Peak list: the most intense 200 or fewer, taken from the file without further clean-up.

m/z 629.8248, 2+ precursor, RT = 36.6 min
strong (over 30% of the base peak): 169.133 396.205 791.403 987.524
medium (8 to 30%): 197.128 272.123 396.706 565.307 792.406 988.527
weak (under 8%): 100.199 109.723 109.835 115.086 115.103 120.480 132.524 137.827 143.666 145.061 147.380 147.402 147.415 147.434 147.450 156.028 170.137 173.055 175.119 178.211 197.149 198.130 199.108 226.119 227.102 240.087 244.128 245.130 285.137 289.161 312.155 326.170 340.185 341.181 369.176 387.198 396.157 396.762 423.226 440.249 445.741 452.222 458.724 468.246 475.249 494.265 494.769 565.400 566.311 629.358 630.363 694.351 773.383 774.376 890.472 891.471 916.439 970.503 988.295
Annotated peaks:
ion	m/z
y1 +R	175.119
y2 +N	289.161
y3 +Y	452.222
y6 +PEL	791.403
y6++	396.205
y7 +V	890.472
y7++	445.741
y8 +P	987.524
y8++	494.265
b2 +DG	173.055
b3 +V	272.123
b4 +P	369.176
b5 +V	468.246
y6-NH3	774.376
y6-H2O++	387.198
a2	145.061
a3	244.128
a4	341.181
a5	440.249
internal VP-CO	169.133
internal VP	197.128
internal PE-CO	199.108
internal PE	227.102
internal VPE	326.170
internal PEL	340.185
internal PVPE	423.226
internal VP-CO M+1	170.137
internal VP M+1	198.130
a3 M+1	245.130
y6++ M+1	396.706
y8++ M+1	494.769
y6 M+1	792.406
y7 M+1	891.471
y8 M+1	988.527
Proposed sequence: DGVPVPELYNR (confidence 99%)
Modified residues: none; Backbone bonds with an ion: 7 of 10; Observed mass: 1257.635 Da

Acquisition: Sample conditions: run type: standard; material: synthetic tryptic peptide pool. Instrument: Orbitrap Fusion ETD; fragmentation: HCD. Source: synthetic peptides.